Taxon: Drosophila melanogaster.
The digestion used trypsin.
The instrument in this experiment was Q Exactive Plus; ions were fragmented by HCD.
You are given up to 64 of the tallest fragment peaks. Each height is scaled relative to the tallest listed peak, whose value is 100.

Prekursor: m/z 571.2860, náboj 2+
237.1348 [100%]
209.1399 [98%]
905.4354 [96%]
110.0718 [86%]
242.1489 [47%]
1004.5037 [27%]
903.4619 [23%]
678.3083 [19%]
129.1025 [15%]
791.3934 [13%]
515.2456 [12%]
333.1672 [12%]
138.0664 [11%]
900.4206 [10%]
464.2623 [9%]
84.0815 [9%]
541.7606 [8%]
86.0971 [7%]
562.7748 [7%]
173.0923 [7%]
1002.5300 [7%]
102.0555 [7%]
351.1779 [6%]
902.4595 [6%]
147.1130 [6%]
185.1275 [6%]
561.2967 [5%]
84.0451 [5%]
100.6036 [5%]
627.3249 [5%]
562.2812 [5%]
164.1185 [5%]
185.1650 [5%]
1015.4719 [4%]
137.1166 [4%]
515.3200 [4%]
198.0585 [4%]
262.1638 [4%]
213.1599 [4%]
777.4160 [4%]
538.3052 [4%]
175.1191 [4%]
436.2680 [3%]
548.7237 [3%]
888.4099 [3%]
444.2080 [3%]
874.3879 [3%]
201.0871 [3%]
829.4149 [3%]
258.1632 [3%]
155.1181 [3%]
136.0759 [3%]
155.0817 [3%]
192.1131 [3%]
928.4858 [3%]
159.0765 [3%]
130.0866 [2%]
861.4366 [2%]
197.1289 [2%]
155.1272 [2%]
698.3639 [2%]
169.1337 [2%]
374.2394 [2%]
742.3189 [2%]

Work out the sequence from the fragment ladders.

Precursor m/z 571.2860, charge 2+, neutral mass 1140.557 Da.

y ions read from the C-terminal end; the starting point is water plus a proton (19.018):
y1 185.1275: +166.1097 = R(+10.01)
y2 242.1489: +57.0214 = G
y4 444.2080: +202.0591 = possibly A + M, or D + S
y5 515.2456: +71.0376 = A
y6 678.3083: +163.0627 = Y
y7 791.3934: +113.0851 = L/I
y8 905.4354: +114.0420 = N
y9 1004.5037: +99.0683 = V
Interval from the last y ion to the full peptide (MH+): 137.06 = H

b ions in order from the N-terminus, measured from a proton (1.007):
b2 237.1348: +236.1275 = possibly H + V
b3 351.1779: +114.0431 = N
b4 464.2623: +113.0844 = L/I
b5 627.3249: +163.0626 = Y
b6 698.3639: +71.0390 = A
b8 900.4206: +202.0567 = possibly D + S
Step from the final b ion to the whole peptide (MH+ - H2O): 223.13 = a gap, left open

Sequence with mass gaps: HVNLYA(202.0567 Da)GR(+10.01). I and L are not distinguished.

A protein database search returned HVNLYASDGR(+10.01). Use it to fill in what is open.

- SD: calculated 202.059, observed 202.0567
The peptide's calculated mass is 1140.555 Da.

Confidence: 99%
Peak identities:
  237.1348 b2
  209.1399 a2
  905.4354 y8
  110.0718 immonium H
  242.1489 y2
  1004.5037 y9
  678.3083 y6
  791.3934 y7
  515.2456 y5
  333.1672 b3-H2O
  900.4206 b8
  464.2623 b4
  86.0971 immonium L/I
  562.7748 prec-NH3++
  351.1779 b3
  185.1275 y1
  627.3249 b5
  562.2812 prec-H2O++
  436.2680 a4
  888.4099 y8-NH3
  444.2080 y4
  136.0759 immonium Y
  159.0765 int AS
  698.3639 b6